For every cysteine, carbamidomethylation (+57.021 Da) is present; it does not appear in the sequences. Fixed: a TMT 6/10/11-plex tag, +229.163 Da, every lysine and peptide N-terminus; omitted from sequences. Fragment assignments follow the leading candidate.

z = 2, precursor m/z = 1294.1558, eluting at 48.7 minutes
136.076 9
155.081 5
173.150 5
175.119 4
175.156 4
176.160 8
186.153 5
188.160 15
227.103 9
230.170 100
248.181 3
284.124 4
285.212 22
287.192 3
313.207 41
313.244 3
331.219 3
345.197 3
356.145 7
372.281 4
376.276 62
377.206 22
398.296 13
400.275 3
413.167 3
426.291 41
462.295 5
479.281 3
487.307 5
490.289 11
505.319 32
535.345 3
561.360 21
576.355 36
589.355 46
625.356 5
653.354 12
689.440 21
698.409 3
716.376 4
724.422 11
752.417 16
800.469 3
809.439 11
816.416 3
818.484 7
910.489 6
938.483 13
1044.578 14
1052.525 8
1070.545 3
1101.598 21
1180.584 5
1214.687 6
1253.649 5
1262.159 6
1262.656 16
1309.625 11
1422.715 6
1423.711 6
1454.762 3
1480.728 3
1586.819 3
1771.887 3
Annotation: {"136.076": "imm. Y", "230.170": "intact tag", "284.124": "int GPE", "356.145": "int PEE", "376.276": "y1", "377.206": "b1", "413.167": "int GPEE", "426.291": "b2-CH4SO", "462.295": "a2", "487.307": "y2-H2O", "490.289": "b2", "505.319": "y2", "576.355": "y3", "589.355": "b3-CH4SO", "625.356": "a3", "653.354": "b3", "689.440": "y4", "752.417": "b4-CH4SO", "800.469": "y5-H2O", "809.439": "b5-CH4SO", "816.416": "b4", "818.484": "y5", "938.483": "b6-CH4SO", "1044.578": "y7", "1052.525": "b7-CH4SO", "1101.598": "y8", "1180.584": "b8-CH4SO", "1214.687": "y9", "1262.159": "parent-CH4SO++", "1262.656": "parent-CH4SO++ 13C", "1309.625": "b9-CH4SO", "1422.715": "b10-CH4SO", "1423.711": "b10-CH4SO 13C", "1454.762": "y11-NH3", "1771.887": "y14"}
Plausible peptides:
- M(ox)LYYGENQELGPEEIAEK (99%)
Modified residues: oxidation on M1 | Molecular formula: C109[13C]8H181N23[15N]2O38S | Intensity explained: 73% | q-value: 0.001 | From protein: Laminin subunit alpha-4 (Lama4, P97927) | Species: Mus musculus | Measured neutral mass: 2586.297 Da

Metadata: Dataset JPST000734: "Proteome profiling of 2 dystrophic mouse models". The sample was prepared from Mus musculus. Conditions of this sample: strain: C57BL/6 background; material: tibialis anterior muscle; health: mixed: healthy and Duchenne muscular dystrophy models; time: 80 weeks of age; multiplexed genotypes: wild type, mdx, mdx52 (3 mice each); fraction: IEF fraction 21. The peptides come from proteins digested with trypsin. MS2 spectra: HCD, acquired on Q Exactive.